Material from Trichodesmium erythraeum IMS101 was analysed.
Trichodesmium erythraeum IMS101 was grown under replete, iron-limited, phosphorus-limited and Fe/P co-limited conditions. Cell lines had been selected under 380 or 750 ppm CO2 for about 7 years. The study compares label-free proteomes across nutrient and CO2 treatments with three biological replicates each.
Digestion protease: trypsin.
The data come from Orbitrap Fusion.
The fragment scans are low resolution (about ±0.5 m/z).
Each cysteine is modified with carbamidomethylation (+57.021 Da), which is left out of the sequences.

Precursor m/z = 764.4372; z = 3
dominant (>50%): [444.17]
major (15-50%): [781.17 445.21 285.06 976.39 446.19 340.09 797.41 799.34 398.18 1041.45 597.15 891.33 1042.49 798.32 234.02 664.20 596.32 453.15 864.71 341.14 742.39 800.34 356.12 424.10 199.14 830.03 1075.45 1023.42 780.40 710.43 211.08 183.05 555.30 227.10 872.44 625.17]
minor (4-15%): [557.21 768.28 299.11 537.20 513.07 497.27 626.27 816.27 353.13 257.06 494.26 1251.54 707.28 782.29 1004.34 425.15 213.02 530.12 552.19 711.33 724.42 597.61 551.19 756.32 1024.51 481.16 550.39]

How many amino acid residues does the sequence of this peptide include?
Length: 23 residues.

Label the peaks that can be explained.
234.02 [y2 +SK]; 444.17 [y4 +PL]; 557.21 [y5 +L]; 742.39 [y7 +NA]; 799.34 [y8 +G]; 1041.45 [y10 +EI]; 1251.54 [y12 +PL]; 768.28 [y15²⁺ +VNA]; 797.41 [y16²⁺ +G]; 285.06 [b3 +VGQ]; 398.18 [b4 +L]; 756.32 [b8]; 257.06 [a3]; 1023.42 [b11-NH3 or y10-H2O]; 445.21 [y4+i]; 800.34 [y8+i]

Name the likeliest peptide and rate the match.
#1 VGQLITSGVNAPLEIGNALPLSK [near certain]

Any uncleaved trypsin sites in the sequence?
There are none.